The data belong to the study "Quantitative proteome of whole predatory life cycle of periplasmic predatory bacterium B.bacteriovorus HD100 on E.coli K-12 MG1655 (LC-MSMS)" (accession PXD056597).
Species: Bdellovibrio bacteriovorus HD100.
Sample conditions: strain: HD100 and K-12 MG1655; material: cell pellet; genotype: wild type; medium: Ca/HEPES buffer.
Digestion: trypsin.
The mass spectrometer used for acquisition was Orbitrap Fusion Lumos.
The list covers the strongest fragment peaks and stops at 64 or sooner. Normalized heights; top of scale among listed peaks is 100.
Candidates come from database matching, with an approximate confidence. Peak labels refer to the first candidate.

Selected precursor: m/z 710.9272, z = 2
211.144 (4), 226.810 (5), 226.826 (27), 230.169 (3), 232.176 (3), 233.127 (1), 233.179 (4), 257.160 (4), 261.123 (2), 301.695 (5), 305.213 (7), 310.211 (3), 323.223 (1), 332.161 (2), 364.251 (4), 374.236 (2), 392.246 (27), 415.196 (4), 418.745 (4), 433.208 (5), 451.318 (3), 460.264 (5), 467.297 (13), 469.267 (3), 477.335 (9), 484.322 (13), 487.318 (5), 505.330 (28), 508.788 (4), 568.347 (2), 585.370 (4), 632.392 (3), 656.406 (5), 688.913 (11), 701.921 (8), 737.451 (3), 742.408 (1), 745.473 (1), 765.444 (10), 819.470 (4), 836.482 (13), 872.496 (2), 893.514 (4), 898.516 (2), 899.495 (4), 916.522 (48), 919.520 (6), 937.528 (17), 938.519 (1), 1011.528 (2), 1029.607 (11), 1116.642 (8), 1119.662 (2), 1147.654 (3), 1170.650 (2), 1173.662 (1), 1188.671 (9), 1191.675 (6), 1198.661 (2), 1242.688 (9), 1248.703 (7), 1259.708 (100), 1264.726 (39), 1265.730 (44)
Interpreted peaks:
- 211.144: internal-LP
- 233.127: internal-PY-CO
- 257.160: y2-NH3
- 261.123: internal-PY
- 305.213: whole tag
- 310.211: internal-PLV
- 332.161: internal-PYA
- 364.251: a1
- 392.246: b1
- 433.208: internal-PYAT
- 467.297: y4-NH3
- 477.335: a2
- 484.322: y4
- 487.318: b2-H2O
- 505.330: b2
- 568.347: y5-NH3
- 585.370: y5
- 656.406: y6
- 701.921: parent-H2O 2+
- 737.451: a4
- 765.444: b4
- 819.470: y7
- 836.482: b5
- 898.516: y8-H2O
- 899.495: y8-NH3
- 916.522: y8
- 919.520: b6-H2O
- 937.528: b6
- 1029.607: y9
- 1119.662: a8
- 1147.654: b8
Possible sequences:
* [TMTpro]-SLPYATPLVR - confident, 99%
Formula: C60[13C]7H110N14[15N]2O17; Monoisotopic mass: 1419.8410 Da; Error: -0.8 ppm; Share of listed intensity explained: 45%; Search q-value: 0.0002; Protein match: PLD phosphodiesterase domain-containing protein (Bd1257, Q6MNJ6); Organism: Bdellovibrio bacteriovorus; Stretches of unproven order: P7-L8, V9-R10